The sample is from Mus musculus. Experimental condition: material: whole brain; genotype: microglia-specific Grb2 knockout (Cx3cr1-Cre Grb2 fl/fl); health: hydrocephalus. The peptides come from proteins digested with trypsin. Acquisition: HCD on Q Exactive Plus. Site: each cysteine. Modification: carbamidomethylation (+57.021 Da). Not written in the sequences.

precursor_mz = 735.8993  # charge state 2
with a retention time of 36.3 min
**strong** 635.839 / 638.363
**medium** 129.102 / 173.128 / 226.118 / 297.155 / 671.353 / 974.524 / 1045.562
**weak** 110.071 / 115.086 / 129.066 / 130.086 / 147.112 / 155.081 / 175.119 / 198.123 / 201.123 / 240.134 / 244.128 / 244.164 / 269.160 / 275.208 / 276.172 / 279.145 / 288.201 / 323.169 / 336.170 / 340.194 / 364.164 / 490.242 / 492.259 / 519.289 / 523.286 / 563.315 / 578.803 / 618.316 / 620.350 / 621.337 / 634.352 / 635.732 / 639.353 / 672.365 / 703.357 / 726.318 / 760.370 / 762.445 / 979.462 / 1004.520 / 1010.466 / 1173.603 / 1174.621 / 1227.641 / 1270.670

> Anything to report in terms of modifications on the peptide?
The answer is no.

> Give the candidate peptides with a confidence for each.
* TVPQAPDKATSSLR (confident)

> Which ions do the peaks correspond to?
y12(2+) 635.839 | y9 974.524 | internal PQA 297.155 | y10 1045.562 | a2 173.128 | y12 1270.670 | y7 762.445 | y10(2+) 523.286 | y1 175.119 | y6 634.352 | b2 201.123 | y2 288.201 | y11-NH3(2+) 578.803 | y5 563.315

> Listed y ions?
y1, y2, y5, y6, y7, y9, y10 and y12.

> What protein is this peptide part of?
G protein-regulated inducer of neurite outgrowth 1 (Gprin1, Q3UNH4), residues 634 to 647.